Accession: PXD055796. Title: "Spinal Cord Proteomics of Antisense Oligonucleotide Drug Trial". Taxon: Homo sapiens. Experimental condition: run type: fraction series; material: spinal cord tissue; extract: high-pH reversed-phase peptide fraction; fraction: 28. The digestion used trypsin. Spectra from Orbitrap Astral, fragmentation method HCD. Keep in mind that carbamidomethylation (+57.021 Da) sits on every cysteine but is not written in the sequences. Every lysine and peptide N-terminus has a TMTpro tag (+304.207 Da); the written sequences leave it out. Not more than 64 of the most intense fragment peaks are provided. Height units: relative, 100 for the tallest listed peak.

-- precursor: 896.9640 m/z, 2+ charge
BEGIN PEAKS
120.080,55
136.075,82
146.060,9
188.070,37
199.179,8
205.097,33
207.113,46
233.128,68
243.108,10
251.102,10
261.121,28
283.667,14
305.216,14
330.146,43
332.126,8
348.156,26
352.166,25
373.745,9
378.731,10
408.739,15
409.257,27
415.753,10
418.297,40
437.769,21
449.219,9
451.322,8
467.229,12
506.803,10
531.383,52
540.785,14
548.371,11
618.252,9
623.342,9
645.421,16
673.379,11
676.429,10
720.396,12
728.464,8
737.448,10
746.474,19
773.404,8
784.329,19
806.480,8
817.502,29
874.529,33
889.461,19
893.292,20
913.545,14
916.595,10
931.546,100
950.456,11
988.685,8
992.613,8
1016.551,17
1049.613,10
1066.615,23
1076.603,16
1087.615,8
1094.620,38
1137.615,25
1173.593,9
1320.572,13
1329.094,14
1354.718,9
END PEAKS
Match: LLNTAGGYPYSFW
Estimated confidence: very strong
Lower-ranked matches: none in contention
Mods: only the fixed ones
Mass error: -1.2 ppm
Bonds covered: 11 of 12
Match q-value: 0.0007
Observed mass: 1791.913 Da
Peak labels: 931.546 (b7); 136.075 (imm. Y); 233.128 (YP-CO internal); 120.080 (imm. F); 531.383 (b2); 330.146 (PYS-H2O internal); 418.297 (b1); 1094.620 (b8); 205.097 (y1); 874.529 (b6); 817.502 (b5); 261.121 (YP internal); 348.156 (PYS internal); 352.166 (y2); 1066.615 (a8); 746.474 (b4); 645.421 (b3); 1076.603 (b8-H2O); 913.545 (b7-H2O); 251.102 (YS internal); 1354.718 (b10); 728.464 (b4-H2O)